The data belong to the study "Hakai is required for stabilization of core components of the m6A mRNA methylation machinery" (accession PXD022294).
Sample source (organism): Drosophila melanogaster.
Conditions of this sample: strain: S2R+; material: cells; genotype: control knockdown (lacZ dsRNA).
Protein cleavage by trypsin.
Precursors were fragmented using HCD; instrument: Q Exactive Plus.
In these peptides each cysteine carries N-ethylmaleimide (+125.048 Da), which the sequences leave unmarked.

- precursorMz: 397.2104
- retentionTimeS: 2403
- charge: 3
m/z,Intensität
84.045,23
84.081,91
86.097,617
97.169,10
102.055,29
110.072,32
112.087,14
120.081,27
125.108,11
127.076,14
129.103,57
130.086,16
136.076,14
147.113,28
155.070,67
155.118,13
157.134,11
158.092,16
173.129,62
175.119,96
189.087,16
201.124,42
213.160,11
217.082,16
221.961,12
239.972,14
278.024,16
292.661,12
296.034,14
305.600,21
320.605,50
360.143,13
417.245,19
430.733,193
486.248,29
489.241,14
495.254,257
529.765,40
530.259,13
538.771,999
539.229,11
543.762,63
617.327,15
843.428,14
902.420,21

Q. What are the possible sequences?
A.
- LSESRAEIER | very high

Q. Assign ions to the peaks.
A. y1 at 175.12; y3 at 417.25; y5 at 617.33; y7²⁺ at 430.73; y8²⁺ at 495.25; y9²⁺ at 538.77; b2 at 201.12; y1-NH3 at 158.09; y7-NH3 at 843.43; y8-H2O²⁺ at 486.25; y9-H2O²⁺ at 529.77; y9-NH3²⁺ at 530.26; a2 at 173.13; internal SE-CO at 189.09; internal SE at 217.08; immonium E-H2O at 84.05; immonium L/I at 86.10; immonium E at 102.06; immonium R-NH3 at 112.09

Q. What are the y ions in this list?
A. y1, y3, y5, y7, y8 and y9.